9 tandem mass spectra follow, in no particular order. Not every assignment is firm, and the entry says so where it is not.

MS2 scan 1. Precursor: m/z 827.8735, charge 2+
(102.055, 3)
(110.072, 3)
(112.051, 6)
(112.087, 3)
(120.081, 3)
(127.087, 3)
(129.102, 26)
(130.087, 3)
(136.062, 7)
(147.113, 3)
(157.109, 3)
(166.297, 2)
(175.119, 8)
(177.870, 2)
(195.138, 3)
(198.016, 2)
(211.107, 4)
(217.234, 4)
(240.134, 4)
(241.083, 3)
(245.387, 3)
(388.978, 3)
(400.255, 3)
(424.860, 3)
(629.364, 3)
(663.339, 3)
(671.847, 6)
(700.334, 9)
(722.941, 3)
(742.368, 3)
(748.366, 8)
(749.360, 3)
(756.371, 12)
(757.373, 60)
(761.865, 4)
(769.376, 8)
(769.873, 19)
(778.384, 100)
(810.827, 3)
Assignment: none found

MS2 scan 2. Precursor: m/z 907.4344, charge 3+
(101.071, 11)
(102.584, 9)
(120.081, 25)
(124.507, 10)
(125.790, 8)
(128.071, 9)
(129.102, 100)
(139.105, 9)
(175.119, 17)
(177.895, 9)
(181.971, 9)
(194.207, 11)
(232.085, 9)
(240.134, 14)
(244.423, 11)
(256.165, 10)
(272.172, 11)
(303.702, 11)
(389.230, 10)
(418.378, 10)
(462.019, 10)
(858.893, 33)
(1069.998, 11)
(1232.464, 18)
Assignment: not identified

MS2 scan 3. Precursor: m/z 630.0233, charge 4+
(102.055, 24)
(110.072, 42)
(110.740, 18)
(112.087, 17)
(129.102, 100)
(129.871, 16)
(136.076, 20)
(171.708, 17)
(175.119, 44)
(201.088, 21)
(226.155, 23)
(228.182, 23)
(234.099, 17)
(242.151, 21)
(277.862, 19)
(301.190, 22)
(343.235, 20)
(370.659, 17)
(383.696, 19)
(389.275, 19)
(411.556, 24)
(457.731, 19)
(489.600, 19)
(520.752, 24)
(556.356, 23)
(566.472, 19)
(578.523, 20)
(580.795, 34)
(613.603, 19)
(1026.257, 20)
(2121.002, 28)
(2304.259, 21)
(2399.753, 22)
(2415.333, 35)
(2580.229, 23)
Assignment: unidentified

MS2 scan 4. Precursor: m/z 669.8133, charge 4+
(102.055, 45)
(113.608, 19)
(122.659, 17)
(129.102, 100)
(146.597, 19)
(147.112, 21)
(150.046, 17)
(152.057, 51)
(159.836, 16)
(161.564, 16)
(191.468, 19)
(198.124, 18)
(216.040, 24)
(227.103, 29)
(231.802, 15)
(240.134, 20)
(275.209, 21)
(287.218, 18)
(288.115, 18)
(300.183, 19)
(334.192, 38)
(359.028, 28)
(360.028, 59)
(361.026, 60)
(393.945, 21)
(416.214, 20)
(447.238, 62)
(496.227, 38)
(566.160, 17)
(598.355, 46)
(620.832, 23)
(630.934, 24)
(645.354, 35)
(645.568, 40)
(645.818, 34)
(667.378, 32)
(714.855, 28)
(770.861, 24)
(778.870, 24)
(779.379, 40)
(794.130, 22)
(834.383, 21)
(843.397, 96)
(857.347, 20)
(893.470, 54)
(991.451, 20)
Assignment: no confident match

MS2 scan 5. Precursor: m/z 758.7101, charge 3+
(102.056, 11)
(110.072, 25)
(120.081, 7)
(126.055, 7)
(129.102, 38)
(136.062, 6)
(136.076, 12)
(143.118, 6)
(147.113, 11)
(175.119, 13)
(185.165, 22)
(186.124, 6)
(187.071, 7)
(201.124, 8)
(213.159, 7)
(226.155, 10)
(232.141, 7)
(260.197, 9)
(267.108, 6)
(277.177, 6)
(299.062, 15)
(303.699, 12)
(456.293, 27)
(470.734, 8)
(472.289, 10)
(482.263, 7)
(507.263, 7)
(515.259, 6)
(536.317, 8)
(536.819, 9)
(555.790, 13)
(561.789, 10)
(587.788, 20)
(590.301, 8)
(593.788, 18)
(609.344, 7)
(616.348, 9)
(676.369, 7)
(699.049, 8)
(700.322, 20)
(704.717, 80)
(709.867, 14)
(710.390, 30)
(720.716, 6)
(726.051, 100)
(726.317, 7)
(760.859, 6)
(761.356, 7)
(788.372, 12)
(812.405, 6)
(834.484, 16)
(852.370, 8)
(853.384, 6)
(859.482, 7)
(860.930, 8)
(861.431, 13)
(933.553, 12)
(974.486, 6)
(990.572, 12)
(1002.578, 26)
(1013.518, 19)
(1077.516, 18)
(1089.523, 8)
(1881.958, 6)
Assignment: VISRPPPSVS[+79.9663]PPKC[+57.0215]IQM[+15.9949]ER (highly likely)
Chemical formula: C94H161N28O31PS2 | Theoretical neutral mass: 2273.1062 Da | Precursor error: +1.0 ppm
Fragment ions: 175.119: y1 +R, 852.370: y6, 1077.516: y8 +PK, 587.788: y9^2 +P, 213.159: b2 +VI, 456.293: b4 +SR, 277.177: b5^2 +P, 834.484: b8 +PPS, 933.553: b9 +V, 515.259: y4-CH4SO, 788.372: y6-CH4SO, 1013.518: y8-CH4SO, 555.790: y9-CH4SO^2, 812.405: y14-H3PO4^2, 860.930: y15-H3PO4^2, 536.317: b5-NH3, 1002.578: b10-H3PO4, 590.301: b11-H2O^2, 185.165: a2, 726.051: parent-H3PO4^3, 102.056: immonium E, 853.384: y6+i, 861.431: y15-H3PO4^2+i

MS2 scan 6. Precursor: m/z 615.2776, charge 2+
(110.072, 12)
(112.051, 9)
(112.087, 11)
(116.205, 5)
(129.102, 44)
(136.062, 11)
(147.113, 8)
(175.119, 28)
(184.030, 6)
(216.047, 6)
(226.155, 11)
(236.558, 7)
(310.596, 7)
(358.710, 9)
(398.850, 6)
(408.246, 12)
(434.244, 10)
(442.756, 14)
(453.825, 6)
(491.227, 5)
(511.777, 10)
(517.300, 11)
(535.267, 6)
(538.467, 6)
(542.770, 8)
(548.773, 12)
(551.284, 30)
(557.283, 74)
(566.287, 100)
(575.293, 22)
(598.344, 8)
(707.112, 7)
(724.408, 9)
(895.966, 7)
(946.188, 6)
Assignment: no confident match

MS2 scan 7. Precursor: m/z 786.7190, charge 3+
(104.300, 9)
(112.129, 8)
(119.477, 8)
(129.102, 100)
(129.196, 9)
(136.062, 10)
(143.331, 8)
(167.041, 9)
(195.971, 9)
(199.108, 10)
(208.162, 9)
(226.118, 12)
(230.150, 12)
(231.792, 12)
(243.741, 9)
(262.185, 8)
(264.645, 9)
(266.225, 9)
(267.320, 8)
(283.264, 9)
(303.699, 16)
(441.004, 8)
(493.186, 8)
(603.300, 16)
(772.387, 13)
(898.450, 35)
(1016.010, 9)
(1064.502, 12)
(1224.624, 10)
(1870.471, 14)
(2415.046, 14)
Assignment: not identified

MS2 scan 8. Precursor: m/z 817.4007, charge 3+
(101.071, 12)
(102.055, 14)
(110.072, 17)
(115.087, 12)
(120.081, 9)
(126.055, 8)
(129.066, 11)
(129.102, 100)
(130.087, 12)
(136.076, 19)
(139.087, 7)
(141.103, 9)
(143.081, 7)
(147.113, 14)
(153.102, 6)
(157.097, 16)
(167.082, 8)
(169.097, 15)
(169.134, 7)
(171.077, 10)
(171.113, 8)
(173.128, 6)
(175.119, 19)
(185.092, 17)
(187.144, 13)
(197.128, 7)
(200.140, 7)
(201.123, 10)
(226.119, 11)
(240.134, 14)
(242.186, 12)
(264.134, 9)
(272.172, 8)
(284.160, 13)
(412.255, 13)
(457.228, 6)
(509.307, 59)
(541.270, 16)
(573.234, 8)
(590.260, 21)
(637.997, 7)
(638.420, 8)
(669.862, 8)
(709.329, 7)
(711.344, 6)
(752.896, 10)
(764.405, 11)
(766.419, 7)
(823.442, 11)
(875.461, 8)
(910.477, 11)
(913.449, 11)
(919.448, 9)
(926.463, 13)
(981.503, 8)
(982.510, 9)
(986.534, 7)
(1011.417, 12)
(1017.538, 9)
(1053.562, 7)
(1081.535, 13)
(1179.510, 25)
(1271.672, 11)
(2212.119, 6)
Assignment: unassigned

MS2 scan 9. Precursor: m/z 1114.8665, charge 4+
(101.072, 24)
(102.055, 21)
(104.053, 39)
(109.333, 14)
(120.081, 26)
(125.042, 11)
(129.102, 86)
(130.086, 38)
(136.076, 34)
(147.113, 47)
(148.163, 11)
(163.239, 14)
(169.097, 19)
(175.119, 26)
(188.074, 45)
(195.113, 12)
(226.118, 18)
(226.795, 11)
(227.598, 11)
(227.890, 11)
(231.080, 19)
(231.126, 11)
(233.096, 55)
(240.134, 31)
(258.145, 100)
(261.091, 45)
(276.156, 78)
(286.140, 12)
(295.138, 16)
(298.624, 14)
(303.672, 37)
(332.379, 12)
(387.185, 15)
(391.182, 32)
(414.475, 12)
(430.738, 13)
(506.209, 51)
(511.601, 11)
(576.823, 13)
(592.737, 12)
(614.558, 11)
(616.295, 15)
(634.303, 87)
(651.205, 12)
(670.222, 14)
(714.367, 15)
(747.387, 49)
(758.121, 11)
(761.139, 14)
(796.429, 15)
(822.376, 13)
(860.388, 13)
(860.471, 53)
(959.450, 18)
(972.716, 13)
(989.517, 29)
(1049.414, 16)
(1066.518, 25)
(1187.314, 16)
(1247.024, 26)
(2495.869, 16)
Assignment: none found

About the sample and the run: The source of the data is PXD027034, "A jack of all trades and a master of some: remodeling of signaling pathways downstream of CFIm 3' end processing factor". Source organism: Homo sapiens. The mass spectrometer used for acquisition was Q Exactive HF.